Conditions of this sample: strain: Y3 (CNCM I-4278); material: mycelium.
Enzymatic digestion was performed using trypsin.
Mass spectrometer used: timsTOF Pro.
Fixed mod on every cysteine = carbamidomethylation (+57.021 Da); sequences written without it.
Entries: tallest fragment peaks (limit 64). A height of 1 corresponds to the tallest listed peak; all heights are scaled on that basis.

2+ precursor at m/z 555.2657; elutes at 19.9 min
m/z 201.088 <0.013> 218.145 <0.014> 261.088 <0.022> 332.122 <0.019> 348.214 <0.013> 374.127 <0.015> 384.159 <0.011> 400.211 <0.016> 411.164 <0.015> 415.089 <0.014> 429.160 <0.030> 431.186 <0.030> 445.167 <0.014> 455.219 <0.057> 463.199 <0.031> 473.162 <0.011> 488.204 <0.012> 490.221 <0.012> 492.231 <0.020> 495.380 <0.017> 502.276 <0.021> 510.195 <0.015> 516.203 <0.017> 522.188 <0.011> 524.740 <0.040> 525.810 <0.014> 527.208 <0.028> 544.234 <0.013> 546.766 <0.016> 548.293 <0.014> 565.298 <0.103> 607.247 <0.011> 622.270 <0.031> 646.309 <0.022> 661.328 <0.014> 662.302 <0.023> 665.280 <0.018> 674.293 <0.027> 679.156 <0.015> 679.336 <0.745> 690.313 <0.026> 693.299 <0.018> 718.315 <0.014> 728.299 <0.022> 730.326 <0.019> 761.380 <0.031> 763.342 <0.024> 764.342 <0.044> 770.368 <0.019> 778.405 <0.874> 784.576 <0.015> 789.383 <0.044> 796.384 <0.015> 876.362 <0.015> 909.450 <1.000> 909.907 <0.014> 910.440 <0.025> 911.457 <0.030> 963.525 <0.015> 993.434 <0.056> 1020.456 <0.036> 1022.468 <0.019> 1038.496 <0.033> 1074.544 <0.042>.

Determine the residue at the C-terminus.
Residue: lysine (K).

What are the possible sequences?
AEMVNFEAAK
Confidence: very strong, 99%

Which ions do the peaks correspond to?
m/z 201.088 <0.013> [b(2)] 218.145 <0.014> [n/a] 261.088 <0.022> [EM internal] 332.122 <0.019> [b(3)] 348.214 <0.013> [n/a] 374.127 <0.015> [n/a] 384.159 <0.011> [n/a] 400.211 <0.016> [n/a] 411.164 <0.015> [n/a] 415.089 <0.014> [n/a] 429.160 <0.030> [n/a] 431.186 <0.030> [n/a] 445.167 <0.014> [n/a] 455.219 <0.057> [n/a] 463.199 <0.031> [n/a] 473.162 <0.011> [n/a] 488.204 <0.012> [n/a] 490.221 <0.012> [n/a] 492.231 <0.020> [MVNF internal] 495.380 <0.017> [n/a] 502.276 <0.021> [n/a] 510.195 <0.015> [n/a] 516.203 <0.017> [n/a] 522.188 <0.011> [n/a] 524.740 <0.040> [n/a] 525.810 <0.014> [n/a] 527.208 <0.028> [n/a] 544.234 <0.013> [n/a] 546.766 <0.016> [prec-NH3 2+] 548.293 <0.014> [n/a] 565.298 <0.103> [y(5)] 607.247 <0.011> [n/a] 622.270 <0.031> [n/a] 646.309 <0.022> [n/a] 661.328 <0.014> [y(6)-H2O] 662.302 <0.023> [y(6)-NH3] 665.280 <0.018> [n/a] 674.293 <0.027> [b(6)-H2O] 679.156 <0.015> [n/a] 679.336 <0.745> [y(6)] 690.313 <0.026> [n/a] 693.299 <0.018> [n/a] 718.315 <0.014> [n/a] 728.299 <0.022> [n/a] 730.326 <0.019> [n/a] 761.380 <0.031> [y(7)-NH3] 763.342 <0.024> [n/a] 764.342 <0.044> [n/a] 770.368 <0.019> [n/a] 778.405 <0.874> [y(7)] 784.576 <0.015> [n/a] 789.383 <0.044> [n/a] 796.384 <0.015> [n/a] 876.362 <0.015> [n/a] 909.450 <1.000> [y(8)] 909.907 <0.014> [n/a] 910.440 <0.025> [n/a] 911.457 <0.030> [n/a] 963.525 <0.015> [n/a] 993.434 <0.056> [n/a] 1020.456 <0.036> [n/a] 1022.468 <0.019> [n/a] 1038.496 <0.033> [y(9)] 1074.544 <0.042> [n/a].